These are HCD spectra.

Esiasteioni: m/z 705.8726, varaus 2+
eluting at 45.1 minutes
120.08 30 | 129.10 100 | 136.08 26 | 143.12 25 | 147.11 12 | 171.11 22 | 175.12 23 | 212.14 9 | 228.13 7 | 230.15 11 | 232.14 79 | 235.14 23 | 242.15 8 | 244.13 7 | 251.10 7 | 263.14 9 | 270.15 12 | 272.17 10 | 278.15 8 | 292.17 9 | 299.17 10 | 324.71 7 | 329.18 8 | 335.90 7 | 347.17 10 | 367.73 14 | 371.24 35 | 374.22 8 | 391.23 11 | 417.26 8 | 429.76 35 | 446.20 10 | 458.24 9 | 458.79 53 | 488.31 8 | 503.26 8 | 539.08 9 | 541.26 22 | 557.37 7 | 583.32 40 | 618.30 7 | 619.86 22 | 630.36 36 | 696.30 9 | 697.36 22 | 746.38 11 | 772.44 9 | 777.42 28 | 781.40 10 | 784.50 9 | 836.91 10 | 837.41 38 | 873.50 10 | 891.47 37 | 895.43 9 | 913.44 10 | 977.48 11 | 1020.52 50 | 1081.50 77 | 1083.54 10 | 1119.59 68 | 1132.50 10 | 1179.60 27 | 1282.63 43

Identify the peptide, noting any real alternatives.
KYVENFGLIDGR
Probability correct: 0.99

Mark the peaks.
120.08 (imm(F)), 136.08 (imm(Y)), 175.12 (y1), 232.14 (y2), 292.17 (b2), 347.17 (y3), 391.23 (b3), 630.36 (y6), 697.36 (precursor-NH3++), 777.42 (y7), 781.40 (b6), 891.47 (y8), 1020.52 (y9), 1119.59 (y10), 1179.60 (b10), 1282.63 (y11)

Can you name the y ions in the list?
y1, y2, y3, y6, y7, y8, y9, y10 and y11.

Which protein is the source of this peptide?
Signal peptidase complex subunit 2 (SPCS2, Q15005), residues 73 to 84.

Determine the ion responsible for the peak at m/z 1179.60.
The peak at m/z 1179.60 belongs to b10, i.e. the first 10 residues (KYVENFGLID), charge 1+.